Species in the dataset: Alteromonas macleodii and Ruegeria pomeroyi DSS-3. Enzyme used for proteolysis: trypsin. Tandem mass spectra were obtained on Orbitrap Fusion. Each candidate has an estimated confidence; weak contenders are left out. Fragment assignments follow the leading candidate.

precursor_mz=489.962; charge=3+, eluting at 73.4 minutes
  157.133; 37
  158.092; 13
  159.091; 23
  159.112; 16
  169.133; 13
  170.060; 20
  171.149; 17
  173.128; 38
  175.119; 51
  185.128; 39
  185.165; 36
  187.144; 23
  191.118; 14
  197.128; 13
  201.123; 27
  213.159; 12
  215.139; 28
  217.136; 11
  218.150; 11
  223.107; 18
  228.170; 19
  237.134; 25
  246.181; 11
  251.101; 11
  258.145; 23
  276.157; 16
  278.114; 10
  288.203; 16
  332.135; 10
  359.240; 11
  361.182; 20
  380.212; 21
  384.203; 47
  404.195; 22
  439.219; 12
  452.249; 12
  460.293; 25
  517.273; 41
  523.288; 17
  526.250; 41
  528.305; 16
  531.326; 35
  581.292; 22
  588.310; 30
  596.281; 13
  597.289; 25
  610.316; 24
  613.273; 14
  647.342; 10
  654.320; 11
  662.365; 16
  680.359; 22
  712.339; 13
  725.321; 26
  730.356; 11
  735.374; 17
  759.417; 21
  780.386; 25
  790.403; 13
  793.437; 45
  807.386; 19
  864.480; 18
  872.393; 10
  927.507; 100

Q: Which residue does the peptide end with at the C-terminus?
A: The residue is arginine (R).

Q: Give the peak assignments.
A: y1 = 175.119; y2 = 288.203; y3 = 359.240; y5 = 531.326; y6 = 662.365; y7 = 759.417; y7(2+) = 380.212; y9 = 927.507; y10(2+) = 528.305; b2 = 201.123; y1-NH3 = 158.092; a2 = 173.128

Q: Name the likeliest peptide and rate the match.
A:
1. VTIVKPAPMATALR | very high, 99%
Looks chimeric with: FVHPDEFASYEK [z=3] - y2 = 276.157; b3 = 384.203; y3 = 439.219; y4 = 526.250; b5 = 596.281; y5 = 597.289; b6 = 725.321; b7 = 872.393